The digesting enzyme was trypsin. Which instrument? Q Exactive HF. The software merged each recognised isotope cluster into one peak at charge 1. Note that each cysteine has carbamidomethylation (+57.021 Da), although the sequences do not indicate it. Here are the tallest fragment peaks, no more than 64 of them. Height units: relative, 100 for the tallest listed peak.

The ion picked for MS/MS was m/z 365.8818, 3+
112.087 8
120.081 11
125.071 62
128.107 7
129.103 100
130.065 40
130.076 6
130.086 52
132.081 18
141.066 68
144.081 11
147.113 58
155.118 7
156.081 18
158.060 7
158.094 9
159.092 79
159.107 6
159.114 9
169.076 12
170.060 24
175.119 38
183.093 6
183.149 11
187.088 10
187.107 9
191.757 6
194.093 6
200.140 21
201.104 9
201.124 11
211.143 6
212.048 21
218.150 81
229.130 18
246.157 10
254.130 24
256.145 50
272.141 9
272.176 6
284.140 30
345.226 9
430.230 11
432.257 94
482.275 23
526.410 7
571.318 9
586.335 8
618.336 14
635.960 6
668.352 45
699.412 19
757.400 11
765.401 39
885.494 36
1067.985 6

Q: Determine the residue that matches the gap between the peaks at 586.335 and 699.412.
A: The step is 113.077; leucine or isoleucine (L/I) has residue mass 113.084 and matches it.

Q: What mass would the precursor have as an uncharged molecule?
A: The expression (m/z − 1.00728) × 3 evaluates to 1094.624 Da.

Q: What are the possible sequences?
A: LPWLRPDAK (confidence 99%)

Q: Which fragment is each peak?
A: 112.087 (imm R-17), 129.103 (y1-18), 130.086 (y1-17), 147.113 (y1), 159.092 (imm W), 183.149 (a2), 200.140 (y2-18), 201.124 (y2-17), 211.143 (b2), 218.150 (y2), 430.230 (y4), 482.275 (int LRPD), 586.335 (y5), 699.412 (y6), 765.401 (int PWLRPD), 885.494 (y7)

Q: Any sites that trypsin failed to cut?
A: Missed cleavages: none.